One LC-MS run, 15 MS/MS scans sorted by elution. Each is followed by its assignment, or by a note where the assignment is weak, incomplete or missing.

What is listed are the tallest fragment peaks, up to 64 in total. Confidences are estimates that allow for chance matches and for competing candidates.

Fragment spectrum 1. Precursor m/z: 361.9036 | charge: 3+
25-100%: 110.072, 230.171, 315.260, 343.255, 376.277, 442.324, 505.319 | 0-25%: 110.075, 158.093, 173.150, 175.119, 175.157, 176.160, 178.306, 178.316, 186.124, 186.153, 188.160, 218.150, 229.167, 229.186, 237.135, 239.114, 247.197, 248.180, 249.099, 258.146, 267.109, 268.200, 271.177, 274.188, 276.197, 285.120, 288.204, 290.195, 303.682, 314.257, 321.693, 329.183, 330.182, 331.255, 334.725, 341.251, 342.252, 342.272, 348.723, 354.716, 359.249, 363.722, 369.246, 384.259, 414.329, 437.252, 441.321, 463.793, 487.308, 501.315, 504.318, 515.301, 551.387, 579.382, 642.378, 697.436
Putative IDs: not identified
Neutral mass: 1082.689 Da

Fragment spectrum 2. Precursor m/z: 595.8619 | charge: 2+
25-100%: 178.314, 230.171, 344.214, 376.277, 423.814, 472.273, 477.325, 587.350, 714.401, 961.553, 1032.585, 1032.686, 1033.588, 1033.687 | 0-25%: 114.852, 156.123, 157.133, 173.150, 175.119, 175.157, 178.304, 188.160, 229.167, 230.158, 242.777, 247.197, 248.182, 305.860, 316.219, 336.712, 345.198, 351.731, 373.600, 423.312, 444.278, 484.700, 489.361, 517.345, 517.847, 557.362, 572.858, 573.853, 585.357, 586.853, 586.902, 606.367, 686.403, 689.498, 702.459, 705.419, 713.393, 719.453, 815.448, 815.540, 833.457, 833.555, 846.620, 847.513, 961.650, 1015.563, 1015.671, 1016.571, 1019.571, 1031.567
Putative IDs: unidentified
Neutral mass: 1189.709 Da

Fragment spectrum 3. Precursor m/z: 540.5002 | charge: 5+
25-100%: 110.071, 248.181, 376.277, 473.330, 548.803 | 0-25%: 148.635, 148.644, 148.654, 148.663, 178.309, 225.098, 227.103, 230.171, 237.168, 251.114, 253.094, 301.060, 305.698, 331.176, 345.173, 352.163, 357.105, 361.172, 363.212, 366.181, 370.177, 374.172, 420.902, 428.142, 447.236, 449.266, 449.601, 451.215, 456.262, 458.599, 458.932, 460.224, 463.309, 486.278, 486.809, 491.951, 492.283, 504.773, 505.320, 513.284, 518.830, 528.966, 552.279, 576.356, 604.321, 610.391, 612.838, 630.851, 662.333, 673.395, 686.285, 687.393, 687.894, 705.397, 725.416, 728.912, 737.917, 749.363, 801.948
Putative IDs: unidentified
Neutral mass: 2697.465 Da

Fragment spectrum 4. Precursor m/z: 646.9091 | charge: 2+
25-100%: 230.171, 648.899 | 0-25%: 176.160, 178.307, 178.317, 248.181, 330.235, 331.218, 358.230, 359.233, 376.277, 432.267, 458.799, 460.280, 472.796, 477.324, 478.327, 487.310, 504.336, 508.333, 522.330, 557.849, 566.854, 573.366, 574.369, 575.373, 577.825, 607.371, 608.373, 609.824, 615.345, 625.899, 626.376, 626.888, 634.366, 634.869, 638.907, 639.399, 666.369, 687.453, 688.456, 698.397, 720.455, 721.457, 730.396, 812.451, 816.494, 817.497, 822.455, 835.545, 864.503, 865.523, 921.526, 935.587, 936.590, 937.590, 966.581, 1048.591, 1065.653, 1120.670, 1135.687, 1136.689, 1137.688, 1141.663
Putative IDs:
1) [+229.1629]-QTILTMK[+229.1629] 0.25
Neutral mass: 1291.804 Da
Matched peaks: whole tag at 230.171; y_1 at 376.277; b_1 at 358.230; y_5-NH3 at 817.497; y_4 at 721.457; y_6 at 935.587; y_3 at 608.373; a_1 at 330.235

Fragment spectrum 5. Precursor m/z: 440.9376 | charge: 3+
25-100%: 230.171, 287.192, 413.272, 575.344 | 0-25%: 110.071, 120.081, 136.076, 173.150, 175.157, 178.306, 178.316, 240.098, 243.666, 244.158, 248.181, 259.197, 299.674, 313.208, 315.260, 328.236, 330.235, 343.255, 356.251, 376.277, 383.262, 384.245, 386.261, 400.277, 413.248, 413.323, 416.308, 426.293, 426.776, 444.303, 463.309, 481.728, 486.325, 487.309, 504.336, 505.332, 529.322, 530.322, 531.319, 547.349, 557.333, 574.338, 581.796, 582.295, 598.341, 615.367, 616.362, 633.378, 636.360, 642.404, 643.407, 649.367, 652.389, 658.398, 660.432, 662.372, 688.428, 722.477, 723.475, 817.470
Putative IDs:
1) [+229.1629]-LTMIEQK[+229.1629] 0.95
Molecular formula: C53[13C]8H107N11[15N]2O16S
Calculated monoisotopic mass: 1319.7889 Da
Error: +1.6 ppm
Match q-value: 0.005
Neutral mass: 1319.791 Da
Order not shown by the fragments: none
Matched peaks: b_3 at 575.344; whole tag at 230.171; y_1 at 376.277; b_2 at 444.303; y_2 at 504.336; y_2-NH3 at 487.309; y_3 at 633.378; b_4 at 688.428; a_3 at 547.349; y_3-H2O at 615.367; b_1 at 343.255; b_3-H2O at 557.333; b_2-H2O at 426.293; a_1 at 315.260; y_2-NH3^2 at 244.158; a_4 at 660.432; a_2 at 416.308; b_5 at 817.470; y_2-H2O at 486.325

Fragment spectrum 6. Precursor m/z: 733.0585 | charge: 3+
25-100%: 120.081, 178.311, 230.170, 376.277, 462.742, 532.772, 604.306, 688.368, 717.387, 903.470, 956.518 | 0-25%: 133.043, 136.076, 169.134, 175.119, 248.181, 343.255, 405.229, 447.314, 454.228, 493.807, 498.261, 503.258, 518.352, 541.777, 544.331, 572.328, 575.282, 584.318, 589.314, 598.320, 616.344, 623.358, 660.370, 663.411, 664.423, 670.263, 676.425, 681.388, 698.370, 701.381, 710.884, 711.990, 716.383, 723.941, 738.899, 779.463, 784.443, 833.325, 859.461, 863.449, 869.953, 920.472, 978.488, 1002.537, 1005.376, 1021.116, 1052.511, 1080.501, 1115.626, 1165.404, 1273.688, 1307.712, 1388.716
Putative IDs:
1) [+229.1629]-SINHQDASLVWLPSSSAR 0.98
Molecular formula: C93[13C]4H154N27[15N]O30
Calculated monoisotopic mass: 2196.1490 Da
Error: +2.1 ppm
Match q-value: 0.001
Neutral mass: 2196.154 Da
Order not shown by the fragments: S1-N3, P13-A17
Matched peaks: whole tag at 230.170; b_6^2 at 462.742; y_6 at 604.306; y_8 at 903.470; b_8-H2O^2 at 532.772; y_7 at 717.387; b_9-H2O^2 at 589.314; b_8^2 at 541.777; y_9 at 1002.537; y_1 at 175.119; b_7^2 at 498.261; b_5^2 at 405.229; b_3 at 544.331; b_4 at 681.388; b_7-NH3 at 978.488; y_13 at 1388.716; y_12 at 1273.688; y_10 at 1115.626; b_6-NH3^2 at 454.228; b_9^2 at 598.320
Probably co-isolated: [+229.1629]-QC[+57.0215]GLPTFC[+57.0215]GDYGYC[+57.0215]DR (3+), giving b_3 at 575.282; y_5 at 670.263; b_4 at 688.368; y_6 at 833.325; y_8 at 1005.376; y_9 at 1165.404

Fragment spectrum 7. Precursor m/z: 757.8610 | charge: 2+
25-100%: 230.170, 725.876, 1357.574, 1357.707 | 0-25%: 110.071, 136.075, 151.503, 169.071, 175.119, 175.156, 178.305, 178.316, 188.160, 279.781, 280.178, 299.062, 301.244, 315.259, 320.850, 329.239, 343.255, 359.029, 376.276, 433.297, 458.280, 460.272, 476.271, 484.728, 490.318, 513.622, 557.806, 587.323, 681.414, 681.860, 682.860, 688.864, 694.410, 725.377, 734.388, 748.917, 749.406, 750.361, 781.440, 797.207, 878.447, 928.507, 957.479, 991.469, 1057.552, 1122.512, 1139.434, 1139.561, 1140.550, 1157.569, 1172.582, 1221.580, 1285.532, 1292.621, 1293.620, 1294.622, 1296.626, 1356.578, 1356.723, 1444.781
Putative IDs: unknown
Neutral mass: 1513.707 Da
Seems to contain ions of: [+229.1629]-IDEFSGFNK[+229.1629] (2+), giving y_1 at 376.276; b_2 at 458.280; y_2 at 490.318; b_3 at 587.323; y_4 at 694.410; b_4 at 734.388; y_5 at 781.440; b_6 at 878.447; y_6 at 928.507; y_7 at 1057.552; b_8 at 1139.561; y_8 at 1172.582

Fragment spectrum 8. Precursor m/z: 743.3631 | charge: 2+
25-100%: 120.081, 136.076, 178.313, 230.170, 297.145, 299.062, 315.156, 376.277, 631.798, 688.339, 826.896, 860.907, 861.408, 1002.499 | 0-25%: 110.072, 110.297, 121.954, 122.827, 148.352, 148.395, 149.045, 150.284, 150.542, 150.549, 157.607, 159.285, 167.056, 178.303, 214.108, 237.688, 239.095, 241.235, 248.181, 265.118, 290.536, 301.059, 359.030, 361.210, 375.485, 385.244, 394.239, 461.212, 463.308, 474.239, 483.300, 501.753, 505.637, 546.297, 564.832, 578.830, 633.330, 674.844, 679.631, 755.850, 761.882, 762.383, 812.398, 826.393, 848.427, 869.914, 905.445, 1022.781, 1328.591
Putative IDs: no peptide assigned
Neutral mass: 1484.712 Da

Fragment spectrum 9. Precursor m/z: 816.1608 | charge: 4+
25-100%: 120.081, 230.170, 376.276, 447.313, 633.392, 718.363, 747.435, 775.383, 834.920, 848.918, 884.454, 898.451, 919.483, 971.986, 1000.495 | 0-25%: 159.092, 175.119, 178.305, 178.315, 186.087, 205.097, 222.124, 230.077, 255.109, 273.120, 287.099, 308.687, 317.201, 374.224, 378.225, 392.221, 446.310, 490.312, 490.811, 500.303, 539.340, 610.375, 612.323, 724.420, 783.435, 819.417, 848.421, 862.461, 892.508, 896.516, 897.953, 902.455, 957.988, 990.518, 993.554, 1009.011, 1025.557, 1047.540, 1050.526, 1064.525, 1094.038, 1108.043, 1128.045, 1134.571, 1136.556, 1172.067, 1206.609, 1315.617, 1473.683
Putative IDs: unidentified
Neutral mass: 3260.614 Da
Seems to contain ions of: [+229.1629]-GVNPWIEVDGGVTPANAYK[+229.1629] (3+), giving y_1 at 376.276; b_3 at 500.303; y_2 at 539.340; y_3 at 610.375; y_4 at 724.420; b_5 at 783.435; y_6 at 892.508; b_6 at 896.516; y_7 at 993.554; b_7 at 1025.557

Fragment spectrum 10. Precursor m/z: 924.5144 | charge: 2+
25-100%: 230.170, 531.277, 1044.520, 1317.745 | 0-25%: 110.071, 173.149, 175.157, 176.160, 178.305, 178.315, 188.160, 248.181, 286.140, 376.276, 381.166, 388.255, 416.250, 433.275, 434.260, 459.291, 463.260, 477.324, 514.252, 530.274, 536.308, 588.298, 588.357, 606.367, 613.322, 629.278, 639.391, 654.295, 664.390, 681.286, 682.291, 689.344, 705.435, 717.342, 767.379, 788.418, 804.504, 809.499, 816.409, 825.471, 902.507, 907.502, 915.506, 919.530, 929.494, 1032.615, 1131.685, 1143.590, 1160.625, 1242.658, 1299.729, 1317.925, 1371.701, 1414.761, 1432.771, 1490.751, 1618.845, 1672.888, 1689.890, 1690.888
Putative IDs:
1) [+229.1629]-WNGEVLDVVETK[+229.1629] isolated at M+1 0.90
Molecular formula: C78[13C]8H137N17[15N]2O25
Calculated monoisotopic mass: 1846.0242 Da
Neutral mass: 1847.014 Da (M+1 peak)
Order not shown by the fragments: G3-E4
Matched peaks: whole tag at 230.170; y_10 at 1317.745; y_2 at 477.324; b_1 at 416.250; y_1 at 376.276; y_5 at 804.504; y_3 at 606.367; y_4 at 705.435; a_1 at 388.255; y_6 at 919.530; y_7 at 1032.615; precursor-NH3^2 at 915.506; y_8 at 1131.685; y_6-NH3 at 902.507; y_10-H2O at 1299.729; y_3-H2O at 588.357; int. GEV at 286.140; y_11-NH3 at 1414.761

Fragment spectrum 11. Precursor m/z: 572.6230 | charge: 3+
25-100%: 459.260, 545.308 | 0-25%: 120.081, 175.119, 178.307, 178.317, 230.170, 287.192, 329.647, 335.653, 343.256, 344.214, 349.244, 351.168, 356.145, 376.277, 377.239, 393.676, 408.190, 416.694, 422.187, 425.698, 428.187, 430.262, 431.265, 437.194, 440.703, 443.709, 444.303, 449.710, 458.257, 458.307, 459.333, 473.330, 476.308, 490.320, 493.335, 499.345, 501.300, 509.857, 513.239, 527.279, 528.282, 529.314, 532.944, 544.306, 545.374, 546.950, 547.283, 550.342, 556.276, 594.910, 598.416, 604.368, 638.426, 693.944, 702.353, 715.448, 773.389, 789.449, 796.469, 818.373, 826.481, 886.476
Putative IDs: unknown
Neutral mass: 1714.847 Da

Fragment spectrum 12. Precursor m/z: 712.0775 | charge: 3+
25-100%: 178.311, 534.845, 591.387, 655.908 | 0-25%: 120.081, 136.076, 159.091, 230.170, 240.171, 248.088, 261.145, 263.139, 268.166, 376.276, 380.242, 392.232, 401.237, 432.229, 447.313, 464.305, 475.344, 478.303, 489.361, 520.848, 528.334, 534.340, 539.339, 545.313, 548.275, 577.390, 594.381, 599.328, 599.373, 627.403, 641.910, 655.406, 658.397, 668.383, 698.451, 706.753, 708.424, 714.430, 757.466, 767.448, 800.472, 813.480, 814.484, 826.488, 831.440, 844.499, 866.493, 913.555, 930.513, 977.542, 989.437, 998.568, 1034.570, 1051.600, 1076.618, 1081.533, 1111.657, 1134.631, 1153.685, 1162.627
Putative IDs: unknown
Neutral mass: 2133.211 Da

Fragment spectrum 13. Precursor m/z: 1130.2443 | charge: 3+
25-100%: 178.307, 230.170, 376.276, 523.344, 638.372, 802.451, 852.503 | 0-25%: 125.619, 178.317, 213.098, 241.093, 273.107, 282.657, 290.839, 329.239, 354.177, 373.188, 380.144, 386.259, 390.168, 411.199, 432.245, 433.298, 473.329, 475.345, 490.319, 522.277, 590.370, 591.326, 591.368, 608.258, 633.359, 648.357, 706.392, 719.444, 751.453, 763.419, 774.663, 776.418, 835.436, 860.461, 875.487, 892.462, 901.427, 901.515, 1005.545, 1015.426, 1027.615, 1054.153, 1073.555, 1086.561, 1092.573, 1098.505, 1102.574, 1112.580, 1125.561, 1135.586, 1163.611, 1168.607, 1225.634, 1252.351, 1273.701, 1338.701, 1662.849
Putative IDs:
1) [+229.1629]-YELQELYGIDNSITQGTAASGLEDTGGK[+229.1629] 0.99
Molecular formula: C141[13C]8H236N34[15N]2O53
Calculated monoisotopic mass: 3387.7088 Da
Error: +0.7 ppm
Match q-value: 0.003
Neutral mass: 3387.711 Da
Order not shown by the fragments: Y1-E2, L3-Q4, I9-A18, S20-L22
Matched peaks: y_1 at 376.276; whole tag at 230.170; b_6 at 1005.545; b_5 at 892.462; y_4 at 591.368; b_7 at 1168.607; y_9 at 1092.573; b_8 at 1225.634; y_3 at 490.319; y_6 at 835.436; y_10 at 1163.611; y_5 at 706.392; b_2 at 522.277; b_4 at 763.419; y_2 at 433.298

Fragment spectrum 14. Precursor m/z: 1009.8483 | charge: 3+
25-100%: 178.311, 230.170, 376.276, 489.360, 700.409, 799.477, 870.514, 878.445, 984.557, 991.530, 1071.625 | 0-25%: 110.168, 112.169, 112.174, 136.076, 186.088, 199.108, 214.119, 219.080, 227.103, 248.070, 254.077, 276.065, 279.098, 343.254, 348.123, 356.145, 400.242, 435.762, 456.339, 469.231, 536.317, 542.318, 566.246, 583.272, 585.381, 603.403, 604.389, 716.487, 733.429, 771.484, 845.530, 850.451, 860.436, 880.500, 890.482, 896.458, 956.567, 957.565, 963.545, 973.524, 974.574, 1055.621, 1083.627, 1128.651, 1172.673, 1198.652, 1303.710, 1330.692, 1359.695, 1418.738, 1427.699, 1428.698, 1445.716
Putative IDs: no peptide assigned
Neutral mass: 3026.523 Da

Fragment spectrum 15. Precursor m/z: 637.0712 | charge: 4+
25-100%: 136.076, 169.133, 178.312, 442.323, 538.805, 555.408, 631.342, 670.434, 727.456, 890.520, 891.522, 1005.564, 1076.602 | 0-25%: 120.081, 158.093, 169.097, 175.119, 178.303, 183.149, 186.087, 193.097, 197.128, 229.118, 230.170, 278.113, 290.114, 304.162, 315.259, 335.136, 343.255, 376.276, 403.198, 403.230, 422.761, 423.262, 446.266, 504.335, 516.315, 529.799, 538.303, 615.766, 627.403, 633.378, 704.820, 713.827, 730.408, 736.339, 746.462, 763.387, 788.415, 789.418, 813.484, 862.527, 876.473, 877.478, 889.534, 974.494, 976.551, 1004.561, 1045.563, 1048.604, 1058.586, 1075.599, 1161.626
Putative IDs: unidentified
Neutral mass: 2544.256 Da

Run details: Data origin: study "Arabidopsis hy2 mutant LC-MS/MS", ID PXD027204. The sample was prepared from Arabidopsis thaliana. Experimental condition: strain: Col-4; material: seedlings; genotype: wild type; medium: half-strength Murashige and Skoog, 1% sucrose, agar; fraction: 5. Proteolytic enzyme: trypsin. Instrument used: Orbitrap Fusion Lumos. Fragmentation used: HCD.